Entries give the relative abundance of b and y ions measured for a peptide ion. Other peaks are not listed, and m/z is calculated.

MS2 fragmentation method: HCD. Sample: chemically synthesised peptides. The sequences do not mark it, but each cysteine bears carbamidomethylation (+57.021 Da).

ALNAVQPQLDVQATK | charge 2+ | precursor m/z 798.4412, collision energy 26
147.1128:10 y1+,
185.1284:40 b2+,
248.1605:20 y2+,
299.1714:200 b3+,
319.1976:30 y3+,
370.2085:400 b4+,
447.2562:50 y4+,
469.2769:230 b5+,
500.2771:30 y9++,
546.3246:40 y5+,
564.3064:20 y10++,
597.3355:120 b6+,
661.3515:50 y6+,
706.3806:20 y13++,
774.4356:30 y7+,
902.4942:20 y8+,
999.5469:1000 y9+,
1127.6055:300 y10+,
1226.6740:140 y11+,
1297.7111:40 y12+,
1411.7540:10 y13+

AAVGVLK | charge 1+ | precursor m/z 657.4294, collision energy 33
143.0815:50 b2+,
147.1128:160 y1+,
242.1499:100 b3+,
260.1969:480 y2+,
299.1714:1000 b4+,
359.2653:110 y3+,
398.2398:490 b5+,
416.2867:410 y4+,
511.3239:80 b6+,
515.3552:280 y5+,
586.3923:40 y6+

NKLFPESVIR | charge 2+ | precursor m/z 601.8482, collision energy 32
175.1190:70 y1+,
243.1452:320 b2+,
288.2030:10 y2+,
350.7030:20 y6++,
356.2292:360 b3+,
424.2372:20 y7++,
474.3035:80 y4+,
503.2976:180 b4+,
544.8268:70 y9++,
603.3461:20 y5+,
700.3988:940 y6+,
847.4672:1000 y7+,
960.5513:730 y8+

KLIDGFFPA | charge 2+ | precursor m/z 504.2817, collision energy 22
187.1077:960 y2+,
334.1761:80 y3+,
355.2704:20 b3+,
411.2314:10 b7++,
459.7578:30 b8++,
470.2973:20 b4+,
674.3872:130 b6+,
821.4556:1000 b7+

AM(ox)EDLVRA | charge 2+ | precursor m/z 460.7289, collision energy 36
219.0798:150 b2+,
246.1561:170 y2+,
345.2245:200 y3+,
348.1224:20 b3+,
425.2104:10 y7++,
458.3085:570 y4+,
463.1493:20 b4+,
573.3355:530 y5+,
702.3781:1000 y6+,
849.4135:20 y7+

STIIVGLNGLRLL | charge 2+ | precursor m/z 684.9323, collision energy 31
132.1019:10 y1+,
189.0870:80 b2+,
245.1860:60 y2+,
302.1711:400 b3+,
401.2871:60 y3+,
415.2551:320 b4+,
477.8084:20 y9++,
514.3235:60 b5+,
684.4291:100 b7+,
685.4355:410 y6+,
798.5196:110 y7+,
855.5411:1000 y8+,
954.6095:620 y9+,
1067.6935:210 y10+,
1124.6786:40 b11+,
1180.7776:30 y11+

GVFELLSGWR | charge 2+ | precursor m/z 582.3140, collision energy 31
157.0972:110 b2+,
175.1190:80 y1+,
304.1656:160 b3+,
361.1983:30 y2+,
418.2197:430 y3+,
433.2082:150 b4+,
504.2691:30 y8++,
505.2518:1000 y4+,
546.2922:90 b5+,
618.3358:840 y5+,
659.3763:20 b6+,
731.4199:790 y6+,
746.4083:10 b7+,
860.4625:520 y7+,
989.5091:10 b9+,
1007.5309:470 y8+

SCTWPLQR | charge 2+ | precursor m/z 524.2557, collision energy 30
175.1190:80 y1+,
248.0699:240 b2+,
257.1608:50 y4++,
303.1775:30 y2+,
349.1176:150 b3+,
350.2005:20 y5++,
416.2616:40 y3+,
513.3143:1000 y4+,
699.3937:390 y5+,
800.4413:670 y6+

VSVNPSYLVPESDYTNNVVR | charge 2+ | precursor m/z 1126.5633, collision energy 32
175.1190:20 y1+,
187.1077:40 b2+,
274.1874:10 y2+,
400.2191:40 b4+,
584.3038:10 b6+,
601.3416:10 y5+,
647.3071:20 y11++,
702.3893:20 y6+,
747.3672:20 b7+,
860.4512:30 b8+,
865.4526:120 y7+,
959.5197:10 b9+,
980.4796:20 y8+,
1067.5116:50 y9+,
1196.5542:20 y10+,
1293.6069:1000 y11+,
1392.6754:180 y12+,
1505.7594:120 y13+,
1668.8228:30 y14+,
1755.8549:20 y15+,
1852.9076:50 y16+

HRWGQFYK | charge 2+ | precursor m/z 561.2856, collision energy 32
147.1128:1000 y1+,
294.1673:220 b2+,
310.1761:550 y2+,
333.1670:350 b5++,
406.7012:840 b6++,
457.2445:90 y3+,
480.2466:60 b3+,
488.2328:260 b7++,
492.7561:60 y7++,
537.2681:70 b4+,
642.3246:50 y5+,
665.3267:420 b5+,
812.3951:670 b6+,
828.4039:270 y6+,
975.4584:450 b7+,
984.5050:110 y7+

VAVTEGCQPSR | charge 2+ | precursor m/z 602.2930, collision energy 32
171.1128:700 b2+,
175.1190:40 y1+,
262.1510:20 y2+,
270.1812:130 b3+,
359.2037:290 y3+,
371.2289:60 b4+,
417.1822:20 y7++,
467.7060:100 y8++,
487.2623:80 y4+,
500.2715:20 b5+,
517.2402:40 y9++,
647.2930:110 y5+,
704.3145:690 y6+,
833.3571:510 y7+,
934.4047:1000 y8+,
1033.4731:290 y9+,
1104.5103:100 y10+

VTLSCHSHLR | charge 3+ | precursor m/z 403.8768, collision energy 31
175.1190:310 y1+,
201.1234:180 b2+,
288.2030:1000 y2+,
325.1801:210 y5++,
405.1954:260 y6++,
425.2619:150 y3+,
448.7114:760 y7++,
505.2534:510 y8++,
512.2939:470 y4+,
555.7773:460 y9++,
561.2701:50 b5+,
649.3528:380 y5+,
809.3835:180 y6+,
896.4155:430 y7+